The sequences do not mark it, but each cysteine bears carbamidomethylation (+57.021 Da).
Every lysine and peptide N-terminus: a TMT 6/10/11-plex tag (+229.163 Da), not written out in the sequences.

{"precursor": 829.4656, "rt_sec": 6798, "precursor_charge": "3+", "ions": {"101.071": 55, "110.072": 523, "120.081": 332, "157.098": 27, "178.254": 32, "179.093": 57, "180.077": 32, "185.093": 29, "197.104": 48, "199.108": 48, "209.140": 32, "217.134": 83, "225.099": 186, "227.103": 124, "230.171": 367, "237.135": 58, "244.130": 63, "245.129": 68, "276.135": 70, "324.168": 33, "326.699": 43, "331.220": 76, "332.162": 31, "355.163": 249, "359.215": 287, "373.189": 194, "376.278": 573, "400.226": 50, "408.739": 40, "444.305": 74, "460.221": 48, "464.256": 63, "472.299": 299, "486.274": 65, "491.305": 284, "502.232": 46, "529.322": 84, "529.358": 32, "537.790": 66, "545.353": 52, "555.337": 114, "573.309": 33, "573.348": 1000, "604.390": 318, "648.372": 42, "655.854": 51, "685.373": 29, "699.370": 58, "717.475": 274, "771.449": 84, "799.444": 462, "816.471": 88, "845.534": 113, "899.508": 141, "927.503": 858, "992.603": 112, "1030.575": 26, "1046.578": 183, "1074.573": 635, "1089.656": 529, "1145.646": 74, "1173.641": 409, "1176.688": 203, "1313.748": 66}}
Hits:
* EITPEQFVHSPFQLLDK [0.99]
Modifications: only the fixed ones
Molecular formula: C110[13C]8H182N24[15N]2O32
Monoisotopic mass: 2485.3623 Da
Precursor error: +5.1 ppm
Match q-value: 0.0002
Source protein: Flavin reductase like domain-containing protein (Dhaf_2545, B8FV63)
Location: 6-22
Species: Desulfitobacterium hafniense
Interpreted peaks: y(1)+ +K = 376.278 | y(2)+ +D = 491.305 | y(3)+ +L = 604.390 | y(4)+ +L = 717.475 | y(5)+ +Q = 845.534 | y(6)+ +F = 992.603 | y(7)+ +P = 1089.656 | y(8)+ +S = 1176.688 | y(9)+ +H = 1313.748 | b(1)+ +E = 359.215 | b(2)+ +I = 472.299 | b(3)+ +T = 573.348 | b(5)+ +PE = 799.444 | b(6)+ +Q = 927.503 | b(7)+ +F = 1074.573 | b(8)+ +V = 1173.641 | b(9)++ +H = 655.854 | b(10)++ +S = 699.370 | y(9)-H2O++ = 648.372 | y(11)-H2O++ = 771.449 | b(3)-H2O+ = 555.337 | a(1)+ = 331.220 | a(2)+ = 444.305 | a(3)+ = 545.353 | a(6)+ = 899.508 | a(7)+ = 1046.578 | a(8)+ = 1145.646 | int SP-CO = 157.098 | int SP = 185.093 | int HS-CO = 197.104 | int TP = 199.108 | int VH-CO = 209.140 | int PF-CO = 217.134 | int HS = 225.099 | int PE = 227.103 | int VH = 237.135 | int PF = 245.129 | int QF = 276.135 | int VHS = 324.168 | int SPF = 332.162 | int PEQ = 355.163 | int PFQ = 373.189 | int SPFQ = 460.221 | int PFQL = 486.274 | int PEQF = 502.232 | immonium Q = 101.071 | immonium H = 110.072 | immonium F = 120.081 | cleaved tag = 230.171

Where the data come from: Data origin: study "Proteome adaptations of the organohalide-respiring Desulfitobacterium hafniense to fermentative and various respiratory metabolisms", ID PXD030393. The sample material stems from Desulfitobacterium hafniense DCB-2. Experimental condition: strain: DCB-2; material: cells; extract: OFF-Gel peptide fraction; fraction: 02. Digestion enzyme: trypsin. Setup: Orbitrap Fusion Lumos, HCD.